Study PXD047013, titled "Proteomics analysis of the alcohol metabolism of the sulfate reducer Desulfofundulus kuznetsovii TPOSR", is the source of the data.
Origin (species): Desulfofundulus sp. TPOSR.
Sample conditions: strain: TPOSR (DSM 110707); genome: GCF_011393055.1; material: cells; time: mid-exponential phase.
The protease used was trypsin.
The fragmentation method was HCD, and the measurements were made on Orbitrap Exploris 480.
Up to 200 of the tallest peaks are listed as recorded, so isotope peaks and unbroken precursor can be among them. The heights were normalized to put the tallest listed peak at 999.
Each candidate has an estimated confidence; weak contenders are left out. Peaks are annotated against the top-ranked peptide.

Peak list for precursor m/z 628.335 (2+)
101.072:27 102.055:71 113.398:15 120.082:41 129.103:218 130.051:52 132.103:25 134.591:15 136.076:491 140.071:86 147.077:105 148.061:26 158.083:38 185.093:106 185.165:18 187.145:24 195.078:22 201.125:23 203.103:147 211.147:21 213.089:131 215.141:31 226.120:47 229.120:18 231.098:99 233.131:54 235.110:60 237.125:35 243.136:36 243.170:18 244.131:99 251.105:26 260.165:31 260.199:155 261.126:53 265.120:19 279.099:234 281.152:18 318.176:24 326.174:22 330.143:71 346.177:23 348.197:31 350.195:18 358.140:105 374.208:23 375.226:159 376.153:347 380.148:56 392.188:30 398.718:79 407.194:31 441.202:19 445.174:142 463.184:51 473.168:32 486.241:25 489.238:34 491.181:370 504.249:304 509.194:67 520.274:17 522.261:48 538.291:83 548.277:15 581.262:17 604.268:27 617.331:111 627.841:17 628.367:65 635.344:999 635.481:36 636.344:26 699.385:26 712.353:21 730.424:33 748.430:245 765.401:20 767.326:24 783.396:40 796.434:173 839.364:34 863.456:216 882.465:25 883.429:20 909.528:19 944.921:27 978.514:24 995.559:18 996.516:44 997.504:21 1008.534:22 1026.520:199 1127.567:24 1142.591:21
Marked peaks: y(1) +Q = 147.077 | y(2) +I = 260.165 | y(3) +N = 374.208 | y(11) = 1142.591 | b(2) +IP = 211.147 | b(3) +D = 326.174 | b(4) +D = 441.202 | b(7) +LGT = 712.353 | b(8) +A = 783.396 | b(9) +V = 882.465 | b(10) +N = 996.516 | y(1)-NH3 = 130.051 | y(2)-NH3 = 243.136 | b(10)-H2O = 978.514 | imm(Q) = 101.072
Hits: {"IPDDLGTAVNIQ": "good, 90%"}
Theoretical neutral mass: 1254.6456 Da; Intensity explained: 7%; Cleavages seen: 9 of 11; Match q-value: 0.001; Neutral mass: 1254.655 Da; Termini: one end was not made by the enzyme; Stretches of unproven order: L5-T7